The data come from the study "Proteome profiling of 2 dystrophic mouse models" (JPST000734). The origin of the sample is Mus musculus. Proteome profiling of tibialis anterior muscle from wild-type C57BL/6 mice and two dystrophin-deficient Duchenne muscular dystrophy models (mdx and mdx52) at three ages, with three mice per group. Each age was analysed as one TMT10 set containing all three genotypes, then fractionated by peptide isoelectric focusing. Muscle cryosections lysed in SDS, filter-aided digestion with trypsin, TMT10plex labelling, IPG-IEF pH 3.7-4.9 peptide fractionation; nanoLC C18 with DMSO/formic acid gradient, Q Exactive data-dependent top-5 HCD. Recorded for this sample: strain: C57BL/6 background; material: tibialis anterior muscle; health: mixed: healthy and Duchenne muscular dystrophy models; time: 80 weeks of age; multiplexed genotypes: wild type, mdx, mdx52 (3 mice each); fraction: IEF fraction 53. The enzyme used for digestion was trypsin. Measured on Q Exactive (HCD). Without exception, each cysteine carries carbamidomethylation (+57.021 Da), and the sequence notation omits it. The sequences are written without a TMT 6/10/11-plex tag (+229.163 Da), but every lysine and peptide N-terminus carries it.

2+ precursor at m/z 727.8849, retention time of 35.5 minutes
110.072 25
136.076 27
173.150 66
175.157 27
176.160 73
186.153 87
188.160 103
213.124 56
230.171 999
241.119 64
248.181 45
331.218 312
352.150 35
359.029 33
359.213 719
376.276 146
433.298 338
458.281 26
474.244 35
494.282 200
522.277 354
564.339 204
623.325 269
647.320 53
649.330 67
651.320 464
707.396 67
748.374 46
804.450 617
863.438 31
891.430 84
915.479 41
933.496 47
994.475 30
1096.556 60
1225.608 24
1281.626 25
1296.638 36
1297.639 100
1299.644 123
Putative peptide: EYEPE[+14.0157]MGK (good)
Molecular formula: C59[13C]8H105N11[15N]2O20S; Calculated mass: 1453.7529 Da; Mass error: +1.6 ppm; Explained intensity: 84%; Bond coverage: 7 of 7; Measured neutral mass: 1453.755 Da
Ions assigned: y1+ = 376.276; y2+ = 433.298; y3+ = 564.339; y4+ = 707.396; y5+ = 804.450; y6+ = 933.496; y7+ = 1096.556; b1+ = 359.213; b2+ = 522.277; b3+ = 651.320; b4+ = 748.374; b5+ = 891.430; y6-H2O+ = 915.479; a1+ = 331.218; a2+ = 494.282; a3+ = 623.325; a5+ = 863.438; int PE[+14.0157]-CO = 213.124; int PE[+14.0157] = 241.119; Y immonium = 136.076; tag ion = 230.171